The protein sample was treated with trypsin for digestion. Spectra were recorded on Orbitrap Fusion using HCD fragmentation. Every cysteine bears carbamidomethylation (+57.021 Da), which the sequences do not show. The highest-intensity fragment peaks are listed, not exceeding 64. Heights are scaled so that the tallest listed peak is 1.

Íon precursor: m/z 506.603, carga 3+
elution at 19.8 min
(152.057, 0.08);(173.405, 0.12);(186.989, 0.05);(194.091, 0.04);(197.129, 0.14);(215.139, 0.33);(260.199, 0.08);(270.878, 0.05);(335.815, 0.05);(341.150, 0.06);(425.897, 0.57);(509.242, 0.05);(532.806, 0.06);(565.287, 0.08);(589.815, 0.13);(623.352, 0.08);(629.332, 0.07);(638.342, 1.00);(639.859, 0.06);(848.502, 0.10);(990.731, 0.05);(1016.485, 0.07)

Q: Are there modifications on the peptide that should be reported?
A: None to report.

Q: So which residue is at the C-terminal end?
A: K = lysine.

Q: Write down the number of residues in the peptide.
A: 13 residues long.

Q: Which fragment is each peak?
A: {"638.342": "y11²⁺", "425.897": "y11³⁺", "215.139": "a2", "589.815": "y10²⁺", "848.502": "y7", "565.287": "b10²⁺", "623.352": "y5", "260.199": "y2", "629.332": "y11-H2O²⁺", "341.150": "internal-PDQ"}

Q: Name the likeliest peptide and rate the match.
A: ELPDQSPKPHEIK - 99%